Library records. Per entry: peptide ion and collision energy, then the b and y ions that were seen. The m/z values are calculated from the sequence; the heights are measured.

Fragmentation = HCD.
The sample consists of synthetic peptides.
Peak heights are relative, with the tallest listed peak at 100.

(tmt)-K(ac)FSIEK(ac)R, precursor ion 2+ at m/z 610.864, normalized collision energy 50
pico 175.119 intens. 84 y1+
pico 345.224 intens. 63 y2+
pico 400.276 intens. 100 b1+
pico 474.267 intens. 5 y3+
pico 547.344 intens. 42 b2+
pico 587.351 intens. 3 y4+
pico 634.376 intens. 42 b3+
pico 674.383 intens. 5 y5+
pico 747.460 intens. 6 b4+
pico 821.452 intens. 5 y6+
pico 876.503 intens. 3 b5+

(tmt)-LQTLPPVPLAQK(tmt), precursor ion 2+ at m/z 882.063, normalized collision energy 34
pico 343.254 intens. 19 b1+
pico 376.276 intens. 15 y1+
pico 471.313 intens. 19 b2+
pico 504.334 intens. 12 y2+
pico 539.845 intens. 20 y8++
pico 572.361 intens. 49 b3+
pico 575.371 intens. 13 y3+
pico 685.445 intens. 89 b4+
pico 688.456 intens. 1 y4+
pico 782.497 intens. 5 b5+
pico 785.508 intens. 49 y5+
pico 884.577 intens. 3 y6+
pico 978.619 intens. 11 b7+
pico 981.629 intens. 12 y7+
pico 1078.682 intens. 100 y8+
pico 1188.755 intens. 1 b9+
pico 1191.766 intens. 5 y9+
pico 1259.792 intens. 2 b10+
pico 1292.814 intens. 5 y10+
pico 1420.873 intens. 3 y11+

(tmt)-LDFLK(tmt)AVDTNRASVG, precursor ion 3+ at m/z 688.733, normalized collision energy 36
pico 175.108 intens. 5 y2+
pico 343.254 intens. 19 b1+
pico 458.281 intens. 57 b2+
pico 538.349 intens. 29 b5++
pico 573.868 intens. 29 b6++
pico 605.350 intens. 14 b3+
pico 623.402 intens. 29 b7++
pico 673.883 intens. 14 y11++
pico 680.916 intens. 100 b8++
pico 704.369 intens. 81 y7+
pico 718.434 intens. 10 b4+
pico 730.425 intens. 10 y12++
pico 731.440 intens. 10 b9++
pico 788.461 intens. 10 b10++
pico 803.959 intens. 43 y13++
pico 819.396 intens. 14 y8+
pico 861.473 intens. 19 y14++
pico 945.546 intens. 14 b13++
pico 989.501 intens. 14 y10+

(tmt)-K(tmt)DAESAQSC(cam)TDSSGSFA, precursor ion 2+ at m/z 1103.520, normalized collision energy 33
pico 237.123 intens. 10 y2+
pico 468.209 intens. 3 y5+
pico 555.241 intens. 4 y6+
pico 587.428 intens. 10 b1+
pico 638.351 intens. 11 b8++
pico 702.455 intens. 27 b2+
pico 718.366 intens. 13 b9++
pico 768.890 intens. 16 b10++
pico 773.492 intens. 7 b3+
pico 826.404 intens. 100 b11++
pico 869.920 intens. 32 b12++
pico 902.535 intens. 15 b4+
pico 913.436 intens. 20 b13++
pico 941.946 intens. 31 b14++
pico 985.462 intens. 37 b15++
pico 989.567 intens. 10 b5+
pico 1058.996 intens. 11 b16++
pico 1060.604 intens. 14 b6+
pico 1188.662 intens. 26 b7+
pico 1275.694 intens. 11 b8+
pico 1435.725 intens. 4 b9+

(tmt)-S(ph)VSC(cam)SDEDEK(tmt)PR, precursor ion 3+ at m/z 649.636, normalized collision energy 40
pico 175.119 intens. 44 y1+
pico 272.172 intens. 33 y2+
pico 315.218 intens. 30 y3++
pico 379.740 intens. 100 y4++
pico 397.169 intens. 14 b1+
pico 437.253 intens. 23 y5++
pico 496.237 intens. 3 b2+
pico 501.775 intens. 67 y6++
pico 559.288 intens. 4 y7++
pico 602.804 intens. 8 y8++
pico 629.430 intens. 6 y3+
pico 682.819 intens. 10 y9++
pico 726.335 intens. 20 y10++
pico 758.472 intens. 8 y4+
pico 775.870 intens. 12 y11++
pico 873.499 intens. 6 y5+
pico 1002.542 intens. 4 y6+
pico 1204.601 intens. 3 y8+

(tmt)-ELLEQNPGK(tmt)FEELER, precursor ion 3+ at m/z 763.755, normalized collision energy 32
pico 175.119 intens. 78 y1+
pico 359.213 intens. 44 b1+
pico 417.246 intens. 22 y3+
pico 472.297 intens. 22 b2+
pico 546.288 intens. 22 y4+
pico 585.381 intens. 33 b3+
pico 667.369 intens. 100 y9++
pico 714.424 intens. 56 b4+
pico 724.391 intens. 22 y10++
pico 734.432 intens. 22 b9++
pico 788.420 intens. 56 y11++
pico 842.482 intens. 33 b5+
pico 852.941 intens. 22 y12++
pico 872.488 intens. 33 b11++
pico 909.483 intens. 22 y13++
pico 937.009 intens. 44 b12++
pico 956.525 intens. 44 b6+
pico 966.025 intens. 44 y14++
pico 1058.072 intens. 89 b14++
pico 1333.731 intens. 22 y9+

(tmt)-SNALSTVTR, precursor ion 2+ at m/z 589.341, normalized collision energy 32
pico 175.119 intens. 100 y1+
pico 276.167 intens. 10 y2+
pico 317.202 intens. 24 b1+
pico 375.235 intens. 7 y3+
pico 431.245 intens. 25 b2+
pico 476.283 intens. 8 y4+
pico 502.282 intens. 74 b3+
pico 563.315 intens. 24 y5+
pico 615.366 intens. 67 b4+
pico 676.399 intens. 25 y6+
pico 702.398 intens. 49 b5+
pico 747.436 intens. 26 y7+
pico 803.446 intens. 88 b6+
pico 861.479 intens. 44 y8+
pico 902.514 intens. 54 b7+
pico 1003.562 intens. 54 b8+